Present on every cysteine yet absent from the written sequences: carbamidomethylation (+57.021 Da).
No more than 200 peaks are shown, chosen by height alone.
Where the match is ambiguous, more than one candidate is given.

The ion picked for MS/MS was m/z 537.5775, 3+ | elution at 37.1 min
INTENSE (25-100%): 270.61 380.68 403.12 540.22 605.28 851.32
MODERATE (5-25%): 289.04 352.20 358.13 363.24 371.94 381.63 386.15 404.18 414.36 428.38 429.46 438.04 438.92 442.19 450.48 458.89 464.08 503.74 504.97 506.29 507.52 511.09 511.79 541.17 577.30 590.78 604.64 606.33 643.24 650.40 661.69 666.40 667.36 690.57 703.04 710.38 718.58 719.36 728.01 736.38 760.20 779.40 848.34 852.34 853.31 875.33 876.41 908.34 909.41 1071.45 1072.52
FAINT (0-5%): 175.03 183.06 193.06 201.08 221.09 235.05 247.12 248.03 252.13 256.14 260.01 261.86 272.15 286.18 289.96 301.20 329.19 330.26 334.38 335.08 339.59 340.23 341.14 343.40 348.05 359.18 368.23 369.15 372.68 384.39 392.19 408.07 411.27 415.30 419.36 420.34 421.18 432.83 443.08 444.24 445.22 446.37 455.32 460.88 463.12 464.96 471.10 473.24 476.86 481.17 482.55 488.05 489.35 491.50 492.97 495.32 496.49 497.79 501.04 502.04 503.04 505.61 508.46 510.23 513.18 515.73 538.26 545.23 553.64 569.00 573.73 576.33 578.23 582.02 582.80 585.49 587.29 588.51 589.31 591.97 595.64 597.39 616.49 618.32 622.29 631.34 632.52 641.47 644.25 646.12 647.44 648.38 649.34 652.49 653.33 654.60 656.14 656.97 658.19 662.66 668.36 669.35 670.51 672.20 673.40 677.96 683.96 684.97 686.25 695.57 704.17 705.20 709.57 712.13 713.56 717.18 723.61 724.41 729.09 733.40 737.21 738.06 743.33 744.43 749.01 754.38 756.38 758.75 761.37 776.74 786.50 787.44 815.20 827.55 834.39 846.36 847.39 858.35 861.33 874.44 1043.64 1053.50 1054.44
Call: RVWYMDGYHNNR
Conf.: high, 99%
Mass error: -6.3 ppm | Explained intensity: 48% | Bond coverage: 11 of 11 | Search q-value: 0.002 | Residues whose order the peaks leave open: none
Interpreted peaks:
175.03 y1
256.14 b2
270.61 y4²⁺
289.04 y2
352.20 y5²⁺
380.68 y6²⁺
386.15 y3-NH3
403.12 y3
404.18 y3 iso1
438.04 y7²⁺
442.19 b3
443.08 b3 iso1
540.22 y4
541.17 y4 iso1
604.64 b9²⁺
605.28 b4
606.33 b4 iso1
728.01 y11²⁺
736.38 b5
737.21 b5 iso1
760.20 y6
761.37 y6 iso1
851.32 b6
852.34 b6 iso1
875.33 y7
876.41 y7 iso1
908.34 b7
909.41 b7 iso1
1071.45 b8
1072.52 b8 iso1

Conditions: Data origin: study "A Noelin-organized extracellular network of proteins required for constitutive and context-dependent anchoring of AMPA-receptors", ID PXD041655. Organisms in this study: Mus musculus and Rattus norvegicus. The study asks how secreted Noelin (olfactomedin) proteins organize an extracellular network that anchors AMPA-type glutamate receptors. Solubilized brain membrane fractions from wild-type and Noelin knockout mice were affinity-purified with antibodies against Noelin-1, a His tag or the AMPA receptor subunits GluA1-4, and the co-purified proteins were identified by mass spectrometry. Sample details: method: Orbitrap Elite, nanoLC-MS/MS, CID top-10, positive; genotype: wild type; treatment: affinity purification with anti-His-tag antibody. Cleavage enzyme: trypsin. These are CID spectra. Fragment tolerance: 0.5 m/z.